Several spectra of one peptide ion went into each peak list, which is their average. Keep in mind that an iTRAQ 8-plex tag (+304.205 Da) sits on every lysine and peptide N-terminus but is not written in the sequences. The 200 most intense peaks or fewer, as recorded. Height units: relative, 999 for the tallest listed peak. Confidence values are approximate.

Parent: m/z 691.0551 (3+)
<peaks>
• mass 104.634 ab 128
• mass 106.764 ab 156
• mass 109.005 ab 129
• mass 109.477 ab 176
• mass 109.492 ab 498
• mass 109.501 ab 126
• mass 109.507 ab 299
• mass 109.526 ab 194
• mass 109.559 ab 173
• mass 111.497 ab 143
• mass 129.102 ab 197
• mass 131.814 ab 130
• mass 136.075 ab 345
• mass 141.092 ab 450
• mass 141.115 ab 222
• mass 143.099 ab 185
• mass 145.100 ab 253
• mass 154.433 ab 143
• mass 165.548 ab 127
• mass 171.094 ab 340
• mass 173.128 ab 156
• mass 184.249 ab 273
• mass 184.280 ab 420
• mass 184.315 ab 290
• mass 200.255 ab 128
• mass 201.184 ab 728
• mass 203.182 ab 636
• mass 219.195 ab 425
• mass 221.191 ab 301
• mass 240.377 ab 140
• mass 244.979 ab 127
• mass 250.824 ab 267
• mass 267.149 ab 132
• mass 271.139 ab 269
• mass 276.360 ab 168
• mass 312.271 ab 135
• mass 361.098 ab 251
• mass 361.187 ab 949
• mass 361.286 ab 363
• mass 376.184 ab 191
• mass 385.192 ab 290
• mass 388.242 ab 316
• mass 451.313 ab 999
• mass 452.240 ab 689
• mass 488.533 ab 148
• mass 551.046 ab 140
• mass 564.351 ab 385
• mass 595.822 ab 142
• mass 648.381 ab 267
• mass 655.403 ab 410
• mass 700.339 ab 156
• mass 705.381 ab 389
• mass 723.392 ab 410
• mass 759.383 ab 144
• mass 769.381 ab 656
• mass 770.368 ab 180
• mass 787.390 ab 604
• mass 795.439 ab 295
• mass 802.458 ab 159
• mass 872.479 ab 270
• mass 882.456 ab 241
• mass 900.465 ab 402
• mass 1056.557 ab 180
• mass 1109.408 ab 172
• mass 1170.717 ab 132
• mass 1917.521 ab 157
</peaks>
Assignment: M(ox)FTSIVGNVFGFK [99%]
Elemental formula: C83[13C]14H151N21[15N]2O24S
Monoisotopic mass: 2070.1433 Da
Bond coverage: 8 of 12
From protein: Ribulose bisphosphate carboxylase large chain (rbcL, O03042)
Protein positions: 116-128
Peak identities:
  451.313 y1
  361.187 internal NVF
  452.240 b1
  769.381 b4-H2O
  787.390 b4
  655.403 y3
  723.392 b4-CH4SO
  900.465 b5
  872.479 a5
  271.139 internal VGN
  882.456 b5-H2O
  1056.557 b7
  802.458 y4
  700.339 b3
  759.383 a4

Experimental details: The origin of the sample is Arabidopsis thaliana. Ion dissociation was performed by HCD.